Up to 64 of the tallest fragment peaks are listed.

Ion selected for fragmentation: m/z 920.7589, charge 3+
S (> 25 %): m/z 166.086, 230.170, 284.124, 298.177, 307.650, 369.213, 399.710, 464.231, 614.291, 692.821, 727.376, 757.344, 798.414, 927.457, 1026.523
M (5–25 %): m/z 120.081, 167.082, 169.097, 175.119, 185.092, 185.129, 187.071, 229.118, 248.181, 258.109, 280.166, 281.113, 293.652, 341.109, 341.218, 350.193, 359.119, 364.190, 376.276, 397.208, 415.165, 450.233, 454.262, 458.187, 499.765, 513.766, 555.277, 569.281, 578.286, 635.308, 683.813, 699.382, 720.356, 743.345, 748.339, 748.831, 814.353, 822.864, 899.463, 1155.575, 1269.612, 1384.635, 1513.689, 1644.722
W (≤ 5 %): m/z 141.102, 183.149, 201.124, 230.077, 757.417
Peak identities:
- 166.086: y1+
- 281.113: y2+
- 720.356: y7+
- 454.262: b2+
- 614.291: b3+
- 307.650: b3++
- 727.376: b4+
- 364.190: b4++
- 798.414: b5+
- 399.710: b5++
- 927.457: b6+
- 464.231: b6++
- 1026.523: b7+
- 513.766: b7++
- 1155.575: b8+
- 578.286: b8++
- 1269.612: b9+
- 635.308: b9++
- 1384.635: b10+
- 692.821: b10++
- 1513.689: b11+
- 757.344: b11++
- 1644.722: b12+
- 822.864: b12++
- 569.281: b8-H2O++
- 683.813: b10-H2O++
- 748.339: b11-H2O++
- 748.831: b11-NH3++
- 814.353: b12-NH3++
- 699.382: a4+
- 899.463: a6+
- 141.102: int PA-CO
- 167.082: int PS-H2O
- 169.097: int PA
- 185.092: int PS
- 185.129: int IA
- 187.071: int AD
- 201.124: int SL
- 229.118: int EV
- 230.077: int ND
- 258.109: int AAD
- 280.166: int LPS-H2O
- 284.124: int PAD
- 298.177: int LPS
- 341.109: int END-H2O
- 359.119: int END
- 369.213: int PSLA
- 397.208: int PADL
- 415.165: int MPAD
- 458.187: int VEND
- 555.277: int PSLAAD
- 120.081: Imm-F
- 230.170: whole tag
Candidate peptides:
1) [TMT6plex]-SHC[Carbamidomethyl]IAEVENDEMPADLPSLAADF, very strong, 99%
Modified residues: a TMT 6/10/11-plex tag on the N-terminus and carbamidomethylation on C3; Chemical formula: C115[13C]4H183N28[15N]O42S2; Mass error: -2.6 ppm; Bond coverage: 14 of 22; Organism: Homo sapiens; Measured neutral mass: 2759.255 Da; Order not shown by the fragments: S1-H2, P13-L16, P17-A21

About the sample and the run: Source species: Homo sapiens. Conditions of this sample: material: lung tissue; clinical group: never-smoker lung adenocarcinoma without EGFR or ALK alteration; extract: tryptic peptides, high-pH reversed-phase fraction, global proteome; fraction: 10. The proteins were cleaved with trypsin. Note that the data were acquired on Q Exactive with HCD fragmentation.